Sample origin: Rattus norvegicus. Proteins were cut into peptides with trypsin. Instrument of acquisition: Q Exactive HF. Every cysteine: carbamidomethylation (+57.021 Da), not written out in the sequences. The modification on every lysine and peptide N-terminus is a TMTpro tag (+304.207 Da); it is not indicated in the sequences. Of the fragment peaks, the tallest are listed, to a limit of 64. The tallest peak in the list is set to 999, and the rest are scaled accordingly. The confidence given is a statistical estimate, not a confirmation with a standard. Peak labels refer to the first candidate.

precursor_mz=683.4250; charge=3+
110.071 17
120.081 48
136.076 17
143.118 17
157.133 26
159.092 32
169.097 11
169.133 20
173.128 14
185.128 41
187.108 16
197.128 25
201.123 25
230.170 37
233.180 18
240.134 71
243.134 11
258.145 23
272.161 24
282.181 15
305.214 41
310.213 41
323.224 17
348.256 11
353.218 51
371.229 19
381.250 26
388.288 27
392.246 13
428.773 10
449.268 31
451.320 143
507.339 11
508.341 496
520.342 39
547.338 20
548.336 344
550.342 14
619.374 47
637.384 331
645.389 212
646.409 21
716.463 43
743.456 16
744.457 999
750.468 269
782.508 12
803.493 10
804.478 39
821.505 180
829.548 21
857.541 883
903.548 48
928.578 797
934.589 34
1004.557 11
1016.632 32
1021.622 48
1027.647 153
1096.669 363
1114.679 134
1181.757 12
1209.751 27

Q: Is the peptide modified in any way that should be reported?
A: The answer is no.

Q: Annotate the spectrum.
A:
mz,ion
157.13,LA-CO internal
169.10,VS-H2O internal
169.13,VP-CO internal
173.13,SL-CO internal
185.13,LA internal
187.11,VS internal
197.13,VP internal
201.12,SL internal
240.13,AVS-H2O internal
243.13,LE internal
258.15,AVS internal
272.16,SLA internal
305.21,intact tag
310.21,PVL internal
353.22,GVPV internal
371.23,LAVS internal
381.25,PVLA internal
392.25,b1
449.27,b2
451.32,y1
508.34,y2
520.34,a3
548.34,b3
619.37,y3-H2O
637.38,y3
645.39,b4
716.46,a5
744.46,b5
750.47,y4
803.49,y5-H2O
804.48,y5-NH3
821.51,y5
829.55,a6
857.54,b6
928.58,b7
934.59,y6
1021.62,y7
1027.65,b8
1096.67,b9-H2O
1114.68,b9
1209.75,b10-H2O

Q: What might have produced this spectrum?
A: SGVPVLAVSLALEGK, very strong, 99%

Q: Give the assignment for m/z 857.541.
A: The peak at m/z 857.541 is b6: the first 6 residues (SGVPVL), charge 1+.

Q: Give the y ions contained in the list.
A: y1, y2, y3, y4, y5, y6 and y7.

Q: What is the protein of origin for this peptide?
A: Programmed cell death protein 4 (Pdcd4, Q9JID1), residues 198 to 212.